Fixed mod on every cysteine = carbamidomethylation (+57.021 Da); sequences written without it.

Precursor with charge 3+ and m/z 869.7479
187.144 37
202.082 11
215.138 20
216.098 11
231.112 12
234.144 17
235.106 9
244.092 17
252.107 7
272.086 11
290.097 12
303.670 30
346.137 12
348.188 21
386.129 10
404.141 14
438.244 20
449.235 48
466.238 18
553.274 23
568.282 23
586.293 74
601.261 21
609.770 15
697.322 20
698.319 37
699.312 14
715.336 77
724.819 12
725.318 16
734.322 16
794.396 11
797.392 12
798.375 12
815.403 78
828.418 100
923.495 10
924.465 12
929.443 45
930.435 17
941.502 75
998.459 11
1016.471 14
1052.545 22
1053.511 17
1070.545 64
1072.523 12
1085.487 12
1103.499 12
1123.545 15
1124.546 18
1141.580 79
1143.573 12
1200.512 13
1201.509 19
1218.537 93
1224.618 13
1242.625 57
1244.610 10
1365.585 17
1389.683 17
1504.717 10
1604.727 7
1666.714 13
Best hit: TLNHSYVNSSDFTAELLEHTNSK
ID confidence: 99%
Calculated mass: 2606.2249 Da; Precursor mass error: -1.2 ppm; Residues the ladder does not order: T1-L2, N3-H4, Y6-V7, S22-K23
Peak identities: 187.14: a2+, 202.08: int. NS, 215.14: b2+, 216.10: int. TN, 234.14: y2+, 252.11: int. NH, 272.09: int. SSD-H2O, 290.10: int. SSD, 348.19: y3+, 404.14: int. NSSD, 438.24: a4+, 449.24: y4+, 466.24: b4+, 553.27: b5+, 568.28: y5-H2O+, 586.29: y5+, 601.26: b11-NH3++, 609.77: b11++, 697.32: y6-H2O+, 698.32: b6-H2O+, 699.31: b6-NH3+, 715.34: y6+, 724.82: b13-H2O++, 725.32: b13-NH3++, 797.39: b7-H2O+, 798.38: b7-NH3+, 815.40: b7+, 828.42: y7+, 923.50: y8-H2O+, 924.47: y8-NH3+, 929.44: b8+, 941.50: y8+, 998.46: b9-H2O+, 1016.47: b9+, 1052.55: y9-H2O+, 1053.51: y9-NH3+, 1070.55: y9+, 1085.49: b10-H2O+, 1103.50: b10+, 1124.55: y10-NH3+, 1141.58: y10+, 1200.51: b11-H2O+, 1201.51: b11-NH3+, 1218.54: b11+, 1224.62: y11-H2O+, 1242.63: y11+, 1365.59: b12+, 1389.68: y12+, 1504.72: y13+, 1666.71: b15+

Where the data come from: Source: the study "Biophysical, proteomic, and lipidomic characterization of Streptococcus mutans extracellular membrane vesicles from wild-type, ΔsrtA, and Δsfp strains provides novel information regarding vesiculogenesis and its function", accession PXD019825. Species: Streptococcus mutans serotype C. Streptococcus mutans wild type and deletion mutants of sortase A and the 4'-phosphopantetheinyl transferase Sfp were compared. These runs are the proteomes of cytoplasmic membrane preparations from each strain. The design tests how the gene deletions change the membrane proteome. Sample details: material: cytoplasmic membrane; medium: Terleckyj defined medium; genotype: wild type. Enzymatic digestion was performed using trypsin. Data were collected on Q Exactive HF.